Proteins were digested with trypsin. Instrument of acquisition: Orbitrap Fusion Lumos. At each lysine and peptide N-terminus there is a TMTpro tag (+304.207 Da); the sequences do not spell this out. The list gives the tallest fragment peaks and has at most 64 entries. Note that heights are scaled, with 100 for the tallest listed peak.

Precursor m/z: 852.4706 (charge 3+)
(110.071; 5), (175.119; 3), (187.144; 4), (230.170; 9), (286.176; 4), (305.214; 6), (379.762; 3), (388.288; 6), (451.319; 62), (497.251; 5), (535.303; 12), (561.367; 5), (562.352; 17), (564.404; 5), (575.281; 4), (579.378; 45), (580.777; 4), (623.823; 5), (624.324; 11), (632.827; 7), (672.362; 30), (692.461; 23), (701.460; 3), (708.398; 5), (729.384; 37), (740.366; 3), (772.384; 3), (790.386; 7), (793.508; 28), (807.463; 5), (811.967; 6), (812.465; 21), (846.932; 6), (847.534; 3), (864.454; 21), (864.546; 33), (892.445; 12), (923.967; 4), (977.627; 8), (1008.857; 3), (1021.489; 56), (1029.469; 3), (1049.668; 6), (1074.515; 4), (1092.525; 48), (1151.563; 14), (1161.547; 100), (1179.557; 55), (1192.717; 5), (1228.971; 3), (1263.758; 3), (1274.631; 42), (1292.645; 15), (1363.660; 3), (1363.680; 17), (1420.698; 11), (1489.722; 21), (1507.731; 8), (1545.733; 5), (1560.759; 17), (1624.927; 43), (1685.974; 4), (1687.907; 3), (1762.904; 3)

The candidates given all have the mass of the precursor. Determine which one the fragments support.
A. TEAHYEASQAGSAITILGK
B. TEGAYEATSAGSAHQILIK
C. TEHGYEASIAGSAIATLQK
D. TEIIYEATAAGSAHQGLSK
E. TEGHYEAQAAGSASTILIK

C
Matched ions (b and y): 2 for A, 3 for B, 20 for C, 2 for D and 7 for E.

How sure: 0.99
Peaks accounted for: 1161.547 (b8-H2O), 451.319 (y1), 1021.489 (b6), 1179.557 (b8), 1092.525 (b7), 579.378 (y2), 1274.631 (b9-H2O), 729.384 (b4), 864.546 (y5), 672.362 (b3), 793.508 (y4), 692.461 (y3), 864.454 (a5), 1489.722 (b12-H2O), 562.352 (y2-NH3), 1560.759 (b13-H2O), 1363.680 (b10), 1292.645 (b9), 1151.563 (a8), 535.303 (b2), 892.445 (b5), 1420.698 (b11), 977.627 (y6), 1507.731 (b12), 305.214 (whole tag), 110.071 (H immonium), 561.367 (y2-H2O), 1192.717 (y9), 286.176 (internal-IAT), 1074.515 (b7-H2O), 1263.758 (y10), 1762.904 (b15)